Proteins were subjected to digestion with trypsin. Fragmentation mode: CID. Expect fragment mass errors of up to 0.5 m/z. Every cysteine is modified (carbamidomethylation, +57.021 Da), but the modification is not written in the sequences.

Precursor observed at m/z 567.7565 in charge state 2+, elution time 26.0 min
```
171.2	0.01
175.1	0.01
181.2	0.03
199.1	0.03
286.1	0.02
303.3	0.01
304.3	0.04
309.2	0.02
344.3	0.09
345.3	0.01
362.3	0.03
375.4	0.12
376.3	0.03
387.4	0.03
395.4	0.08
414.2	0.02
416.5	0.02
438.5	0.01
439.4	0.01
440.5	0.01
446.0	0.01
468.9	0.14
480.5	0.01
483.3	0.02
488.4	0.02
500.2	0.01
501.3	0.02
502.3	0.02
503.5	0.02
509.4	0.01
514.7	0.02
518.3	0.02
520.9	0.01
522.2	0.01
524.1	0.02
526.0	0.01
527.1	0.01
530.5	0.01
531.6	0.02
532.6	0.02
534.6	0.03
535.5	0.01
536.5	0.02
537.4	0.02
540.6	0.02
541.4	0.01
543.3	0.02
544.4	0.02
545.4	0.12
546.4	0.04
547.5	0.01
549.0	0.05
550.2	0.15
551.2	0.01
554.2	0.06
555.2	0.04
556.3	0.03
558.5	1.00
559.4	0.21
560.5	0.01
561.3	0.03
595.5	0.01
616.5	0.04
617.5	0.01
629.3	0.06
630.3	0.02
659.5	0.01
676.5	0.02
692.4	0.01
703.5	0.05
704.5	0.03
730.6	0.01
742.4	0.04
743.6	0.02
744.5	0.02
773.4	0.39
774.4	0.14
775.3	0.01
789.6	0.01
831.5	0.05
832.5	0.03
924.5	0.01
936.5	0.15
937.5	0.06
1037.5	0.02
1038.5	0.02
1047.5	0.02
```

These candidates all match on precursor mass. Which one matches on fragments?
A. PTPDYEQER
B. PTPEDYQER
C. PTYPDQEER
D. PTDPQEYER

C.

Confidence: 99%
Matched peaks:
181.2  b_2-H2O
199.1  b_2
304.3  y_2
344.3  b_3-H2O
362.3  b_3
387.4  y_6²⁺
468.9  y_7²⁺
543.3  y_4-H2O
558.5  parent-H2O²⁺
561.3  y_4
676.5  y_5
773.4  y_6
774.4  y_6 iso1
831.5  b_7
832.5  b_7 iso1
936.5  y_7
937.5  y_7 iso1
1037.5  y_8
1038.5  y_8 iso1